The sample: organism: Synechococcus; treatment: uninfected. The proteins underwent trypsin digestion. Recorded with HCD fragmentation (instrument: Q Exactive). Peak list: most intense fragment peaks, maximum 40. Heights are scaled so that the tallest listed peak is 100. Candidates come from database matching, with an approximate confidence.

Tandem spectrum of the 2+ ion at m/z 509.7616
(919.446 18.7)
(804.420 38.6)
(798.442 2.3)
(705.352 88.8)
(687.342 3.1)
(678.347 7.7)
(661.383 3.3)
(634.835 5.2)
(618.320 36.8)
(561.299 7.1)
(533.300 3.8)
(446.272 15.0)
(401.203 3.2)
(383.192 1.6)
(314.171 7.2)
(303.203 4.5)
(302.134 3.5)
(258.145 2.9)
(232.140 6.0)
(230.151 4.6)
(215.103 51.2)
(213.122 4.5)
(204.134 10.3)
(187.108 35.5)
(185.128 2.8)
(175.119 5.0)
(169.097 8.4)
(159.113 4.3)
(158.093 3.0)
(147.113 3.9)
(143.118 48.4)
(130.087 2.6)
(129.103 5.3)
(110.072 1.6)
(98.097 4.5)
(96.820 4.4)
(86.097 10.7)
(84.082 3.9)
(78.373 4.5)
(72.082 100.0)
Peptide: VDVSGDTIGR (prob. 0.99)
PTMs: none
Molecular formula: C41H71N13O17
Error: -0.4 ppm
Cleavages seen: 8 of 9
Peak annotations:
72.082	imm V
86.097	imm L/I
158.093	y1-17
175.119	y1
187.108	a2
215.103	b2
232.140	y2
302.134	internal DVS
314.171	b3
383.192	b4-18
401.203	b4
446.272	y4
561.299	y5
618.320	y6
687.342	y7-18
705.352	y7
804.420	y8
919.446	y9